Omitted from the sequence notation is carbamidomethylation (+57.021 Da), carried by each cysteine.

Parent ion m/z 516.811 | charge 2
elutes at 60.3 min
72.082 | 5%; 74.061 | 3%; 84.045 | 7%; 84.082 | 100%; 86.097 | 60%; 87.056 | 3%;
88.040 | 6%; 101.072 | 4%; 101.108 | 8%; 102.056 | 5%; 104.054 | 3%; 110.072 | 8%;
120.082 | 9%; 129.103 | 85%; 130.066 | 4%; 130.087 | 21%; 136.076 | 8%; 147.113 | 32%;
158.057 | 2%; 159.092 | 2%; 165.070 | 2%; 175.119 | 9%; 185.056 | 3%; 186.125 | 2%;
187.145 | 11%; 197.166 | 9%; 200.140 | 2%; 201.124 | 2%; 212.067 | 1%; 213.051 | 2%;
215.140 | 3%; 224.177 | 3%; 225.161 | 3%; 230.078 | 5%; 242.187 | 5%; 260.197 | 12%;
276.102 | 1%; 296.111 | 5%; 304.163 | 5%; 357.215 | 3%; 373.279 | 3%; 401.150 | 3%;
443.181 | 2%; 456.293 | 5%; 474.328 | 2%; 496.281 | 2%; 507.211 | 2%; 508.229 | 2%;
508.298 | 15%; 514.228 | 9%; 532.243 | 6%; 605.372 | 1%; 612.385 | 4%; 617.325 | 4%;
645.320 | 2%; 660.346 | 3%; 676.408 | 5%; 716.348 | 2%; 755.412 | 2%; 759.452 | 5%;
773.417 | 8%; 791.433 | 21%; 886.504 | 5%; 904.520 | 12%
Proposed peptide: KLDAMTLIK
How sure: 99%
Molecular formula: C46H85N11O13S
Cleavages seen: 8 of 8
Source protein: Ataxin-7-like protein 2 (ATXN7L2, Q5T6C5)
Protein's organism: Homo sapiens
Observed mass: 1031.607 Da
Order not fixed by the main ion series: none
Peak identities:
74.06 imm(T)
84.08 imm(K-NH3)
86.10 imm(L/I)
88.04 imm(D)
101.11 a1
104.05 imm(M)
129.10 y1-H2O
130.09 y1-NH3
147.11 y1
224.18 b2-H2O
225.16 b2-NH3
242.19 b2
260.20 y2
357.22 b3
373.28 y3
474.33 y4
508.30 parent-NH3 2+
605.37 y5
660.35 b6
676.41 y6
755.41 b7-H2O
773.42 b7
791.43 y7
886.50 b8
904.52 y8

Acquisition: The sample derives from Homo sapiens. Experimental condition: treatment: SP1 motif DNA; method: label-free; reduction/alkylation: TCEP and MMTS. The proteins underwent trypsin digestion. Ions fragmented via HCD.